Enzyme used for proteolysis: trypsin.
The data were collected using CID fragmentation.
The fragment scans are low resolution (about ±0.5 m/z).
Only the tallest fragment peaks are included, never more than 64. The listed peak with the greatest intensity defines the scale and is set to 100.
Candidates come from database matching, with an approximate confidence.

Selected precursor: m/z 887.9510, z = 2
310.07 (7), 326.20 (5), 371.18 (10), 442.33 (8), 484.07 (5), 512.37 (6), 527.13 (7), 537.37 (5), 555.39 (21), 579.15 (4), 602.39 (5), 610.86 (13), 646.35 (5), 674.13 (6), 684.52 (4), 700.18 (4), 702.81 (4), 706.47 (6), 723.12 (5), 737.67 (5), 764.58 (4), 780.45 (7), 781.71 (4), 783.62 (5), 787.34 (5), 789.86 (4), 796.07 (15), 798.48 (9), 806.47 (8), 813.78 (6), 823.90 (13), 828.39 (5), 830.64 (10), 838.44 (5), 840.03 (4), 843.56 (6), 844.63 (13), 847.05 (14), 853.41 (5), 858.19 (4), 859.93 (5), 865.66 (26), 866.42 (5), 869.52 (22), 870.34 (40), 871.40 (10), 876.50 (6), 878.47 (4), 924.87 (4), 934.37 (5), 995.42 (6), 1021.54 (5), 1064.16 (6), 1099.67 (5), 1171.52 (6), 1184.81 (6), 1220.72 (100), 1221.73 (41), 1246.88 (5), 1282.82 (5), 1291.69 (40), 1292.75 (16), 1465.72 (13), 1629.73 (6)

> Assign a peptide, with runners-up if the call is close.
{"IAEGIAPQLQQNSDYK": 0.99}

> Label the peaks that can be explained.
[(1220.72, "y(10)"), (1221.73, "y(10) isotope"), (1291.69, "y(11)"), (555.39, "b(6)"), (1292.75, "y(11) isotope"), (796.07, "y(14)(2+)"), (1465.72, "b(14)"), (610.86, "y(10)(2+)"), (371.18, "b(4)"), (310.07, "y(2)"), (780.45, "b(8)"), (995.42, "y(8)"), (876.50, "b(9)-NH3"), (512.37, "y(4)"), (646.35, "y(11)(2+)"), (537.37, "b(6)-H2O"), (1021.54, "b(10)"), (702.81, "y(12)(2+)")]

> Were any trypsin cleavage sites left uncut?
None were missed.

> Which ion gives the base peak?
The ion y(10) gives the peak at m/z 1220.72; it corresponds to the last 10 residues (PQLQQNSDYK), charge 1+.

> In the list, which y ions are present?
y2, y4, y8, y10, y11, y12 and y14.

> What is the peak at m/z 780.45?
m/z 780.45 is identified as b(8), representing the first 8 residues (IAEGIAPQ), charge 1+.